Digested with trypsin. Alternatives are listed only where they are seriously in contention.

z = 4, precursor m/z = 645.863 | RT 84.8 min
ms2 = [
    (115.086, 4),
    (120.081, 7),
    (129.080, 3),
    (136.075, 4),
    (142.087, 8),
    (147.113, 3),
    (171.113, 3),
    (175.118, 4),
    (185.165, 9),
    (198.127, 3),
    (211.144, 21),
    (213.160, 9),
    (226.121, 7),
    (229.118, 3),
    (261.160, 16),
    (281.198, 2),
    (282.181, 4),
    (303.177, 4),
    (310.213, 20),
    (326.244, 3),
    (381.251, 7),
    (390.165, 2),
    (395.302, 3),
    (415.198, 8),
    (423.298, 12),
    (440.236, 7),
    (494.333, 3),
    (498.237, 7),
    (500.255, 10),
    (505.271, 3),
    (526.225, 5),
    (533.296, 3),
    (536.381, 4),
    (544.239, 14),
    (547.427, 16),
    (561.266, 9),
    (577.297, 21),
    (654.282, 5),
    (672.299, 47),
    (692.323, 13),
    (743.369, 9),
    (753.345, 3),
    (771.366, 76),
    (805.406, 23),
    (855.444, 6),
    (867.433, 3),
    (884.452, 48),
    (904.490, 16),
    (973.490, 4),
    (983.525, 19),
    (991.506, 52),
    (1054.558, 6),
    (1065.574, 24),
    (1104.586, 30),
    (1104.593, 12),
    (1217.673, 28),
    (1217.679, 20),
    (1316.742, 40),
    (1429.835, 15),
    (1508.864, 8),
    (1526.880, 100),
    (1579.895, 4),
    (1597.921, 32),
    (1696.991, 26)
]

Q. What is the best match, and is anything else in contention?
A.
- PGPYEQVIVAPLVLLSVLDHHQR, 0.99

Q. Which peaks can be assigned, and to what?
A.
| m/z | ion |
|---|---|
| 1526.880 | y13 |
| 771.366 | b7 |
| 991.506 | y8 |
| 884.452 | b8 |
| 672.299 | b6 |
| 1316.742 | y11 |
| 1597.921 | y14 |
| 1217.673 | y10 |
| 1696.991 | y15 |
| 805.406 | y6 |
| 211.144 | internal PL |
| 577.297 | y4 |
| 310.213 | internal PLV |
| 983.525 | b9 |
| 1429.835 | y12 |
| 544.239 | b5 |
| 692.323 | y5 |
| 1104.593 | y9 |
| 423.298 | internal PLVL |
| 185.165 | internal VI-CO |
| 743.369 | a7 |
| 213.160 | internal VI |
| 1508.864 | y13-H2O |
| 415.198 | b4 |
| 440.236 | y3 |
| 381.251 | internal IVAP |
| 1054.558 | b10 |
| 654.282 | b6-H2O |
| 526.225 | b5-H2O |
| 536.381 | internal PLVLL |
| 1579.895 | y14-H2O |
| 973.490 | y8-H2O |
| 136.075 | Y immonium |
| 303.177 | y2 |
| 175.118 | y1 |
| 282.181 | internal APL |
| 229.118 | internal LD |
| 867.433 | b8-NH3 |
| 326.244 | internal LVL |
| 171.113 | internal VA |
| 390.165 | internal PYE |